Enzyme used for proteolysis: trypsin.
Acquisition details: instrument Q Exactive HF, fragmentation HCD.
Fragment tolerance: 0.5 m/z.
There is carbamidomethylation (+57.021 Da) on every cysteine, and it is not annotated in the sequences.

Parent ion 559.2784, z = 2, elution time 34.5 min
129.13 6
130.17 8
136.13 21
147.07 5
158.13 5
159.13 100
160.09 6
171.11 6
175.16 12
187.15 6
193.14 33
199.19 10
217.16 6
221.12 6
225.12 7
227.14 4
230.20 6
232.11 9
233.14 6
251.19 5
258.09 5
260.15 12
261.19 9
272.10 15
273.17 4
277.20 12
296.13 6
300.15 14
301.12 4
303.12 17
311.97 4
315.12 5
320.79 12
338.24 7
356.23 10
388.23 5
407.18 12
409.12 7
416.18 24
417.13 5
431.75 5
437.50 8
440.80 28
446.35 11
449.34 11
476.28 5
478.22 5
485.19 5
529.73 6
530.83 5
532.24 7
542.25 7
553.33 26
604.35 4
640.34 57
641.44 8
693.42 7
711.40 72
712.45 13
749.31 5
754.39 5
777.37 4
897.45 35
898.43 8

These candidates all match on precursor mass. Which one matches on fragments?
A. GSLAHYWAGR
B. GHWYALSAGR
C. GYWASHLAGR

GYWASHLAGR, labeled C. Totals of matched b and y ions: 7 for A, 4 for B and 16 for C.

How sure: 99%
Annotation:
mz,ion
175.16,y1
232.11,y2
303.12,y3
416.18,y4
553.33,y5
277.20,y5^2
640.34,y6
320.79,y6^2
711.40,y7
356.23,y7^2
897.45,y8
449.34,y8^2
221.12,b2
407.18,b3
478.22,b4
158.13,y1-NH3
693.42,y7-H2O
193.14,a2
136.13,imm Y
159.13,imm W
417.13,y4+i
641.44,y6+i
712.45,y7+i
898.43,y8+i